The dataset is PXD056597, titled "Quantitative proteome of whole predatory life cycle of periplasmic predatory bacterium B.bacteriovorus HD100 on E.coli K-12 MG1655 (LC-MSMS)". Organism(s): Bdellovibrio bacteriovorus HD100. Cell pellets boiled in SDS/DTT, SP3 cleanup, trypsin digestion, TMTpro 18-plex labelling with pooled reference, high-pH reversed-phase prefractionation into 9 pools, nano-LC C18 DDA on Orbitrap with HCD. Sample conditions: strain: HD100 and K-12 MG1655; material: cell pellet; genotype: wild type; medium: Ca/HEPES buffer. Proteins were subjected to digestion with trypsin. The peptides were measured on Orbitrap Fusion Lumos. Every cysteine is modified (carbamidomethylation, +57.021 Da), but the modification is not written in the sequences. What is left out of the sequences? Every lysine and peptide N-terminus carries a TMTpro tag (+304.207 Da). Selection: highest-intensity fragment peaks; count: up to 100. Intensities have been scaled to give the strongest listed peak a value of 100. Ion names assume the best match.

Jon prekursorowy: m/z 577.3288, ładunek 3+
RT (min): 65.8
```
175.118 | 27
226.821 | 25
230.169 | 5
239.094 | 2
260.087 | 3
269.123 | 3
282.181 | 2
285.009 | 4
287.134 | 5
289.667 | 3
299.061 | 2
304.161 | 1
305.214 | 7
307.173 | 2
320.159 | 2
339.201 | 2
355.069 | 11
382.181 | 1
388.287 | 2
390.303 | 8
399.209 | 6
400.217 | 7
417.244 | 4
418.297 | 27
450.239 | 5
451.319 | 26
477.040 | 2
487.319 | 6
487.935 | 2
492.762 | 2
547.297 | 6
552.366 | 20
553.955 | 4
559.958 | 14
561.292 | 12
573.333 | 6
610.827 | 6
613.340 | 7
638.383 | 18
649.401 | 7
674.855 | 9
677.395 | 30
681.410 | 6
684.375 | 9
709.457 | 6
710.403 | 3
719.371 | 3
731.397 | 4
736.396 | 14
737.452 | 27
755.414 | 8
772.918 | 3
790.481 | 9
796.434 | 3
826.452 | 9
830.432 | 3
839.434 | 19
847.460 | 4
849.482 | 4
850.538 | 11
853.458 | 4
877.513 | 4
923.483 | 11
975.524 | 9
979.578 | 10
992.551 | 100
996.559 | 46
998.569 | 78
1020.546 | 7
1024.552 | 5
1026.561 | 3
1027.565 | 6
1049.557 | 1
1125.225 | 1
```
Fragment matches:
y1 +K: 451.32
y2 +T: 552.37
y3 +E: 681.41
y4 +D: 796.43
y5 +G: 853.46
b1 +L: 418.30
b3 +CV: 677.40
b4 +L: 790.48
b5 +S: 877.51
b7 +GD: 1049.56
a1: 390.30
a3: 649.40
cleaved tag: 305.21
Suggested sequence: LCVLSGDETK 0.99
Mods: only the fixed ones
Chemical formula: C62[13C]14H130N14[15N]4O24S
Matched intensity: 20%
Protein match: Nitrogen fixation specific regulatory protein NifA (nifA, Q6MRD2)
Location: 445-454
Measured neutral mass: 1728.965 Da
Probably co-isolated: IYGVLER/2 at m/z 577.35, with y1 175.12, y2 304.16, y3 417.24, y5 573.33, b3 638.38, y6 736.40, b4 737.45, b5 850.54, b6 979.58